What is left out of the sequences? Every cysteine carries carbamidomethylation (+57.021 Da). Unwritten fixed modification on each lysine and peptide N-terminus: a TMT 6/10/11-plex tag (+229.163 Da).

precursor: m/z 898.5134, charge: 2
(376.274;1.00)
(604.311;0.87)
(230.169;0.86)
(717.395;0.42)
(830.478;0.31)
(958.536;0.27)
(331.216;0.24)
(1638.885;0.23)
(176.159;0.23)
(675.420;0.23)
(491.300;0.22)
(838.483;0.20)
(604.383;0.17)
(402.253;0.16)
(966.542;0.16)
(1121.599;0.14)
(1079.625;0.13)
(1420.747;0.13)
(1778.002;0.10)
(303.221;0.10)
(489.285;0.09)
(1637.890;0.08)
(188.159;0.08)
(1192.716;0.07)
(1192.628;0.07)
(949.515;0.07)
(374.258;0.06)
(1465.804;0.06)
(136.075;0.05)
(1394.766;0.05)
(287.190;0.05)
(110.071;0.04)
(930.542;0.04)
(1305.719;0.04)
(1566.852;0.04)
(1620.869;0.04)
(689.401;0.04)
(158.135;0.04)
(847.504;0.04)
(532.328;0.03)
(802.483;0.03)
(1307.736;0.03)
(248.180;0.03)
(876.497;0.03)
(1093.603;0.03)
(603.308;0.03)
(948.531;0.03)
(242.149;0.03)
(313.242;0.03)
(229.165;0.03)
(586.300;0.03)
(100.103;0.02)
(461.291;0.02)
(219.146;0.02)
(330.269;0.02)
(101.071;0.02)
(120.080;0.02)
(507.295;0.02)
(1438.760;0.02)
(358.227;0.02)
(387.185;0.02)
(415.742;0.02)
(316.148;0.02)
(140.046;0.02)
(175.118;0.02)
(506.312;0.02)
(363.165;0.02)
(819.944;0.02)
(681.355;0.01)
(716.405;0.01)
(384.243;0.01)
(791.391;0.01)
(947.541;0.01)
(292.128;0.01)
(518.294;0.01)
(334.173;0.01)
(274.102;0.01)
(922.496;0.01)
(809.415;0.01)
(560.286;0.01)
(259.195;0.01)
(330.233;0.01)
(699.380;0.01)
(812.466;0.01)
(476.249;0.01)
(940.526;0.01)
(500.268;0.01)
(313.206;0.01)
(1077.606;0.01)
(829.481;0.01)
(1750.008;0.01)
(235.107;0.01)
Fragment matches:
376.274: y1+ +K
491.300: y2+ +D
604.383: y3+ +L
675.420: y4+ +A
838.483: y5+ +Y
966.542: y6+ +Q
1079.625: y7+ +I
1192.716: y8+ +I
1307.736: y9+ +D
1394.766: y10+ +S
1465.804: y11+ +A
331.216: b1+ +T
402.253: b2+ +A
489.285: b3+ +S
604.311: b4+ +D
717.395: b5+ +I
830.478: b6+ +I
958.536: b7+ +Q
1121.599: b8+ +Y
1192.628: b9+ +A
1305.719: b10+ +L
1420.747: b11+ +D
948.531: y6-H2O+
949.515: y6-NH3+
384.243: b2-H2O+
586.300: b4-H2O+
699.380: b5-H2O+
812.466: b6-H2O+
940.526: b7-H2O+
303.221: a1+
374.258: a2+
461.291: a3+
689.401: a5+
802.483: a6+
930.542: a7+
1093.603: a8+
235.107: internal-YA
242.149: internal-IQ
274.102: internal-ASD
292.128: internal-QY
316.148: internal-SDI
363.165: internal-QYA
387.185: internal-ASDI
476.249: internal-IQYA
518.294: internal-IIQY
101.071: imm Q
136.075: imm Y
230.169: whole tag
Rank 1: TASDIIQYALDK
Chance of being right: 0.99
PTMs: only the fixed ones | Chemical formula: C75[13C]8H136N16[15N]2O25 | Monoisotopic mass: 1795.0133 Da | Share of listed intensity explained: 81% | Bonds covered: 11 of 11 | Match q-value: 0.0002 | From protein: protein disulfide-isomerase (NEMVEDRAFT_v1g117546, A7SGL1) | Organism: Nematostella vectensis | Measured neutral mass: 1795.012 Da | Stretches of unproven order: none

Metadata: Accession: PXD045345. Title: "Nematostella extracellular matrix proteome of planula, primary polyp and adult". The specimen is from Nematostella vectensis. The proteins had been digested by trypsin. The instrument was Q Exactive.